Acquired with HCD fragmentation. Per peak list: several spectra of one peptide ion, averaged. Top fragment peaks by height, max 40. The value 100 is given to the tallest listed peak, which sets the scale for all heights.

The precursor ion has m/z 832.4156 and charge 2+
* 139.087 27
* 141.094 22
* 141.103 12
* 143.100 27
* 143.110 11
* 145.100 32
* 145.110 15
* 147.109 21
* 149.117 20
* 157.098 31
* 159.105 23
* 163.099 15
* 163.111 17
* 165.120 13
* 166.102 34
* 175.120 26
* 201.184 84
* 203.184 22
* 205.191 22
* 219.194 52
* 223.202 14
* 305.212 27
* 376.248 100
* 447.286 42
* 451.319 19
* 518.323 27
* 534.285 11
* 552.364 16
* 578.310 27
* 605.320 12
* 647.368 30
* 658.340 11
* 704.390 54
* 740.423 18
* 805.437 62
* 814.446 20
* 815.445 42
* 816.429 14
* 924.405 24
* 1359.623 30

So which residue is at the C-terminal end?
That is lysine (K).

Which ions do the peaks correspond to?
y1 +K(+304.21) 451.319; y2 +T 552.364; y4 +GM 740.423; b1 +(+304.21)-A 376.248; b3 +SD 578.310; b6 +C(+57.02)AD 924.405; tag ion 305.212

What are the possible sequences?
(+304.21)-ASDC(+57.02)ADGMTK(+304.21), confident, 99%